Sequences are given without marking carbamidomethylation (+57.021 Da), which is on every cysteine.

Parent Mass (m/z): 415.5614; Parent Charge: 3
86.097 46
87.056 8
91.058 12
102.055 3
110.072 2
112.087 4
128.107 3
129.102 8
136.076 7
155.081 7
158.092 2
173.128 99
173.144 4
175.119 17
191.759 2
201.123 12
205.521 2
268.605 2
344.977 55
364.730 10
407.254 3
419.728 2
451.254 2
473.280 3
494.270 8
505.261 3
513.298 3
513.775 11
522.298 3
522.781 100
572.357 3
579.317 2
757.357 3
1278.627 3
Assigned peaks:
175.119  y1
473.280  y4
572.357  y5
364.730  y6^2+
494.270  y9^2+
522.781  y10^2+
579.317  y11^2+
201.123  b2
158.092  y1-NH3
513.775  y10-H2O^2+
173.128  a2
86.097  imm. L/I
87.056  imm. N
112.087  imm. R-NH3
Possible sequences:
  SLGSGDRVANLR	0.99
Modifications: none
Chemical formula: C50H89N19O18
Precursor mass error: -0.7 ppm
Share of listed intensity explained: 71%
Bonds covered: 7 of 11
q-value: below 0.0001
Residues whose order the peaks leave open: S4-D6, A9-L11

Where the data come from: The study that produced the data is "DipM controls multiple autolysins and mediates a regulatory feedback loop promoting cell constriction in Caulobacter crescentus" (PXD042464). Organism of origin: Caulobacter vibrioides. Digestion: trypsin. Mass spectrometer: Q Exactive Plus. Fragmentation method: HCD.